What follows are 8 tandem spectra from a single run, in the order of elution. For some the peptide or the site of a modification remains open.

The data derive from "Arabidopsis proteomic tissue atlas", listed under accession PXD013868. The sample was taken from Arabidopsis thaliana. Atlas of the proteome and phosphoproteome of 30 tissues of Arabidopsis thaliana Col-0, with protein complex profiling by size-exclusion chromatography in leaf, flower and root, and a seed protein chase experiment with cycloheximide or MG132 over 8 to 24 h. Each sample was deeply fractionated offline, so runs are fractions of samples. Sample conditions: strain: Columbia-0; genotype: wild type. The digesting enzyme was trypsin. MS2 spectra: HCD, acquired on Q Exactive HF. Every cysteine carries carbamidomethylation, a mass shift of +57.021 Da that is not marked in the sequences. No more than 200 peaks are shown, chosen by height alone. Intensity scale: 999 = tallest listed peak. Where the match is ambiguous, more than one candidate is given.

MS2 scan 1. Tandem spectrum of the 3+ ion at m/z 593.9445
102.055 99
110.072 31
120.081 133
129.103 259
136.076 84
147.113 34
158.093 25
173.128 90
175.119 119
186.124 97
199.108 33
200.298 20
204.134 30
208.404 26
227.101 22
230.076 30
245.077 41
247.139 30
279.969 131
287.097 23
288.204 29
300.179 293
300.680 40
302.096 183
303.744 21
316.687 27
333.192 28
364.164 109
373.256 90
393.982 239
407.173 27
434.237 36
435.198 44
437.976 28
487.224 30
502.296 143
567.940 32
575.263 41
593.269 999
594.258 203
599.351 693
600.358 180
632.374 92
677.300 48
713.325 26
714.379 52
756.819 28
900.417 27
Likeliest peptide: GKFTSDEDNADPEVVR as its M+1 isotope, probability 0.98
Explained peaks: 599.351 = y5 | 300.179 = y5++ | 600.358 = y5 isotope | 502.296 = y4 | 120.081 = Imm-F | 175.119 = y1 | 102.055 = Imm-E | 186.124 = b2 | 373.256 = y3 | 714.379 = y6 | 245.077 = internal DE | 300.680 = y5++ isotope | 434.237 = b4 | 199.108 = internal PE-CO | 230.076 = internal DN | 333.192 = b3 | 158.093 = y1-NH3 | 227.101 = internal PE

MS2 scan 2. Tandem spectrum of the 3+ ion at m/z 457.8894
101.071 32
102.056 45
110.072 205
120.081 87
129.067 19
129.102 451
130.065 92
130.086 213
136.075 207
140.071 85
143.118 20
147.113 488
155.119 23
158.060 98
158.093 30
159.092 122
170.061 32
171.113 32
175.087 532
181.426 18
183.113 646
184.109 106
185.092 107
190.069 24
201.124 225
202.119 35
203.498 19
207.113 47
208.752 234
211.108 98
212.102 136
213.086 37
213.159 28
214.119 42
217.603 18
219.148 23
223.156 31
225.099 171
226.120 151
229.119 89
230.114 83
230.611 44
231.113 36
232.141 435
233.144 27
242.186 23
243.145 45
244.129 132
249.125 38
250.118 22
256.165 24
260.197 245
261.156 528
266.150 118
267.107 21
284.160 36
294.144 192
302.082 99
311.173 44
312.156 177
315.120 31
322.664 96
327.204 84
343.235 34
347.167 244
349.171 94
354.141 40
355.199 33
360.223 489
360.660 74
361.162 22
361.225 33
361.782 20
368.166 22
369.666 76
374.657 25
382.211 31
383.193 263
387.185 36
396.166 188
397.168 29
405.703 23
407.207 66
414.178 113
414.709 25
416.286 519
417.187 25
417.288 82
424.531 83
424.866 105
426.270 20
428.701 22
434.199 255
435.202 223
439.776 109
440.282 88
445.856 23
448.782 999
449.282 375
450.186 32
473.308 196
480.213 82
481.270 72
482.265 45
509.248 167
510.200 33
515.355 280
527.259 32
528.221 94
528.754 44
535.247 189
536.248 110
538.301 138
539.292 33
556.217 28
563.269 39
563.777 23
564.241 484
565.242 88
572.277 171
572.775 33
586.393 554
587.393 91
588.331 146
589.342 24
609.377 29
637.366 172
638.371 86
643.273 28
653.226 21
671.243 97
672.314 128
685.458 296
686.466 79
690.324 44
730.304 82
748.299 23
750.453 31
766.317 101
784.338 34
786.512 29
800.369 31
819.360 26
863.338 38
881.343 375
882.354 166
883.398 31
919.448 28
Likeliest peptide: EVSHEW(+15.99)DLVNK, probability 0.75 / anything else, probability 0.25
Explained peaks: 261.156 = y2 | 360.223 = y3 | 147.113 = y1 | 564.241 = b5-H2O | 129.102 = y1-H2O | 881.343 = b7-H2O | 201.124 = a2 | 130.086 = y1-NH3 | 110.072 = Imm-H | 473.308 = y4 | 572.277 = y9++ | 882.354 = b7-H2O isotope | 588.331 = y5 | 244.129 = y2-NH3 | 159.092 = Imm-W | 766.317 = b6-H2O | 211.108 = b2-H2O | 229.119 = b2 | 565.242 = b5-H2O isotope | 327.204 = internal LVN | 243.145 = y2-H2O | 102.056 = a1 | 528.754 = y8++ | 354.141 = internal SHE | 563.269 = y9-H2O++ | 784.338 = b6 | 572.775 = y9++ isotope | 361.225 = y3 isotope | 450.186 = b7++ | 556.217 = internal SHEW(+15.99) | 919.448 = y7

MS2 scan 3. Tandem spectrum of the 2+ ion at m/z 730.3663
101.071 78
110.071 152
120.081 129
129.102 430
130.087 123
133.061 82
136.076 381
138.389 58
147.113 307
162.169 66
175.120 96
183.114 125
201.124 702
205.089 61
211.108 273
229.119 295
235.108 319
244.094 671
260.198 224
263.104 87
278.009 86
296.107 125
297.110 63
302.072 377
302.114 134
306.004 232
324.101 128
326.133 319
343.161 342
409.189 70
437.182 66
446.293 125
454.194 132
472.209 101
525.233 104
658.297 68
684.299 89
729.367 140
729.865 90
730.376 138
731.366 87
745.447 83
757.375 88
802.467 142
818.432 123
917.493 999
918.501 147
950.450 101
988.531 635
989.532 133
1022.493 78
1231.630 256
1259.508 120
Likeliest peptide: EVDQAN(+0.98)GGIESVIK, probability 0.99
Explained peaks: 917.493 = y9 | 201.124 = a2 | 244.094 = internal DQ | 988.531 = y10 | 129.102 = y1-H2O | 343.161 = internal VDQ | 326.133 = b3-H2O | 147.113 = y1 | 229.119 = b2 | 211.108 = b2-H2O | 1231.630 = y12 | 260.198 = y2 | 918.501 = y9 isotope | 802.467 = y8 | 989.532 = y10 isotope | 454.194 = b4-H2O | 446.293 = y4 | 130.087 = y1-NH3 | 525.233 = b5-H2O | 472.209 = b4 | 745.447 = y7 | 101.071 = Imm-Q

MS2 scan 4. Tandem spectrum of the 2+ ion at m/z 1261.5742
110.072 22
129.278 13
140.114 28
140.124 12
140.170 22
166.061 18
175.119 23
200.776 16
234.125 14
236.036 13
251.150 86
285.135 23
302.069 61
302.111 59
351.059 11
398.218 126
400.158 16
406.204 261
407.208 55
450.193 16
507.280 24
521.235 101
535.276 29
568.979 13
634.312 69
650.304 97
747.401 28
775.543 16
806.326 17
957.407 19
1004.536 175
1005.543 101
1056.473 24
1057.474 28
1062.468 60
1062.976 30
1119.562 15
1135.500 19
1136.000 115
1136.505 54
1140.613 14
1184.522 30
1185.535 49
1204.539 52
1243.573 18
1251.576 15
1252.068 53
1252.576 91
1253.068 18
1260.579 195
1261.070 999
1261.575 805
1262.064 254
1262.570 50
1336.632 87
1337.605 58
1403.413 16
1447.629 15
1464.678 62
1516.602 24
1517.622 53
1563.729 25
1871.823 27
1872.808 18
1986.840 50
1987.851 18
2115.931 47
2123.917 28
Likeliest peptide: LHFHDCFVQGCDGSLLLDSSGR as its M+2 isotope, probability 0.99
Explained peaks: 1261.070 = prec++ isotope | 1261.575 = prec++ 2nd isotope | 406.204 = y4 | 1260.579 = prec++ | 1004.536 = y10 | 398.218 = b3 | 1136.000 = b20-H2O++ | 521.235 = y5 | 1005.543 = y10 isotope | 650.304 = b5 | 1252.576 = prec-NH3++ isotope | 1336.632 = y13 | 251.150 = b2 | 634.312 = y6 | 1464.678 = y14 | 407.208 = y4 isotope | 1136.505 = b20-H2O++ isotope | 1252.068 = prec-NH3++ | 1185.535 = b9 isotope | 1184.522 = b9 | 535.276 = b4 | 747.401 = y7 | 1057.474 = b8 isotope | 1563.729 = y15 | 1516.602 = b12 | 1056.473 = b8 | 507.280 = a4 | 175.119 = y1 | 285.135 = internal HF | 110.072 = Imm-H | 1135.500 = y20++ | 957.407 = b7 | 1253.068 = prec-NH3++ 2nd isotope | 400.158 = internal FHD | 1447.629 = y14-NH3 | 1251.576 = prec-H2O++ | 1119.562 = y11

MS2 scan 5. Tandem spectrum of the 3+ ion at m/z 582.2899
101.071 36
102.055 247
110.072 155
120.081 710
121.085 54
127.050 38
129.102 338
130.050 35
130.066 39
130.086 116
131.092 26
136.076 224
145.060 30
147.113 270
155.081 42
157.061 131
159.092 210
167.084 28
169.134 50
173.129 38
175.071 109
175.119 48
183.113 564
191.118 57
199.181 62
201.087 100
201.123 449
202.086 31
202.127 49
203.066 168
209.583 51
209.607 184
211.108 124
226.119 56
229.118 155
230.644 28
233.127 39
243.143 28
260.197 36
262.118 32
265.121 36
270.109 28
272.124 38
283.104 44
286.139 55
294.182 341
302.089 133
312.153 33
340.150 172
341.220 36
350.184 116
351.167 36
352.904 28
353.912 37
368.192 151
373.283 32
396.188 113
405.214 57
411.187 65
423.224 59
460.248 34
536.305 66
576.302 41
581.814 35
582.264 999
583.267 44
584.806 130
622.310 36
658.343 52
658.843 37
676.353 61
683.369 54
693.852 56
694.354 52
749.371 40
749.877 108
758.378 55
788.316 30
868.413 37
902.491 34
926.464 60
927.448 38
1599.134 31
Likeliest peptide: EVEAFNKENFLEFK as its M+1 isotope, probability 0.99
Explained peaks: 120.081 = Imm-F | 201.123 = a2 | 294.182 = y2 | 129.102 = y1-H2O | 147.113 = y1 | 102.055 = a1 | 340.150 = b3-H2O | 229.118 = b2 | 584.806 = y9++ | 211.108 = b2-H2O | 130.086 = y1-NH3 | 749.877 = y12-NH3++ | 201.087 = internal EA | 536.305 = y4 | 411.187 = b4-H2O | 926.464 = y7 | 423.224 = y3 | 405.214 = y3-H2O | 693.852 = y11++ | 758.378 = y12++ | 683.369 = y5 | 121.085 = Imm-F isotope | 658.343 = y10++ | 694.354 = y11++ isotope | 202.127 = a2 isotope | 576.302 = y9-NH3++ | 749.371 = y12-H2O++ | 658.843 = y10++ isotope | 262.118 = internal FN | 243.143 = internal NK

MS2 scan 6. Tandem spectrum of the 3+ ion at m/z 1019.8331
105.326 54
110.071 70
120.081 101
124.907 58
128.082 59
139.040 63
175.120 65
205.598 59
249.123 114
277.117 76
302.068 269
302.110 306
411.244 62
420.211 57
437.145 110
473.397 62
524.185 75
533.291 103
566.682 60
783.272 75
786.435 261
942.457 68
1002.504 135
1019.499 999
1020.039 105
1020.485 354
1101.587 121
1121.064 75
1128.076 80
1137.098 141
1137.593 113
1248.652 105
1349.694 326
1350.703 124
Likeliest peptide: FECSQMPHPLLEHVTFVDTPGVLSGEK as its M+3 isotope, probability 0.90
Explained peaks: 1349.694 = y13 | 786.435 = y8 | 1002.504 = y10 | 1350.703 = y13 isotope | 1101.587 = y11 | 249.123 = a2 | 437.145 = b3 | 1248.652 = y12 | 533.291 = y5 | 120.081 = Imm-F | 1128.076 = y21-NH3++ | 277.117 = b2 | 783.272 = b6 | 524.185 = b4 | 110.071 = Imm-H | 420.211 = y4

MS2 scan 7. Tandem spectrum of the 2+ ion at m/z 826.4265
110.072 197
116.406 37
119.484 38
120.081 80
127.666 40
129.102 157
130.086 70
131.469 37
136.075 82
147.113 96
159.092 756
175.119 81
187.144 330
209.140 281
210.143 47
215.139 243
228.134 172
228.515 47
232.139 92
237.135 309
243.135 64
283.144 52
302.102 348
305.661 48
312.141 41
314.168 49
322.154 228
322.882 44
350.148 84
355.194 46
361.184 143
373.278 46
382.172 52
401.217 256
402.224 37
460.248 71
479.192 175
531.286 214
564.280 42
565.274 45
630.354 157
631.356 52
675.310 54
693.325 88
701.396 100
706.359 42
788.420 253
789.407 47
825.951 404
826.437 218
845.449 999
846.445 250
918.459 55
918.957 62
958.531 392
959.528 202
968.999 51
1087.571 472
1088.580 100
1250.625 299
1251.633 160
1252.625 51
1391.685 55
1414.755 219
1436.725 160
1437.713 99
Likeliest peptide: TLWYEIGSAVAVEGR as its M+1 isotope, probability 0.99
Explained peaks: 845.449 = y9 | 159.092 = Imm-W | 1087.571 = y11 | 958.531 = y10 | 187.144 = a2 | 1250.625 = y12 | 401.217 = b3 | 788.420 = y8 | 846.445 = y9 isotope | 215.139 = b2 | 322.154 = internal WY-CO | 531.286 = y5 | 959.528 = y10 isotope | 479.192 = internal WYE | 1436.725 = y13 | 1251.633 = y12 isotope | 630.354 = y6 | 361.184 = y3 | 701.396 = y7 | 1088.580 = y11 isotope | 232.139 = y2 | 693.325 = b5 | 350.148 = internal WY | 136.075 = Imm-Y | 175.119 = y1 | 460.248 = y4 | 243.135 = internal EI | 675.310 = b5-H2O | 631.356 = y6 isotope | 564.280 = b4 | 402.224 = b3 isotope

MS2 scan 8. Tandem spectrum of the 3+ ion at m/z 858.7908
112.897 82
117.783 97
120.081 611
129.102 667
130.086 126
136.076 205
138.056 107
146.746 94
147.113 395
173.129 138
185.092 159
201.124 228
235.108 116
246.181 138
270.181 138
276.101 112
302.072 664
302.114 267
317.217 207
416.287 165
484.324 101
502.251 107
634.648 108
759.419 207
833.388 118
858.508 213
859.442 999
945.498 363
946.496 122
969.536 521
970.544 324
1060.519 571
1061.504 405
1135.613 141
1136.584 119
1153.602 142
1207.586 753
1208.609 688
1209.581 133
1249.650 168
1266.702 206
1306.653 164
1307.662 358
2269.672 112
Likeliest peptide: KVSLELGGNAPSIVFDDADLDVAVK as its M+2 isotope, probability 0.90
Explained peaks: 1207.586 = y11 | 129.102 = y1-H2O | 120.081 = Imm-F | 1060.519 = y10 | 969.536 = b10 | 147.113 = y1 | 945.498 = y9 | 1307.662 = y12 isotope | 970.544 = b10 isotope | 201.124 = internal SL | 317.217 = y3 | 759.419 = y7 | 1266.702 = b13 | 416.287 = y4 | 1306.653 = y12 | 185.092 = internal PS | 1135.613 = b12-H2O | 173.129 = internal SL-CO | 270.181 = internal VAV | 246.181 = y2 | 130.086 = y1-NH3 | 946.496 = y9 isotope | 1136.584 = b12-NH3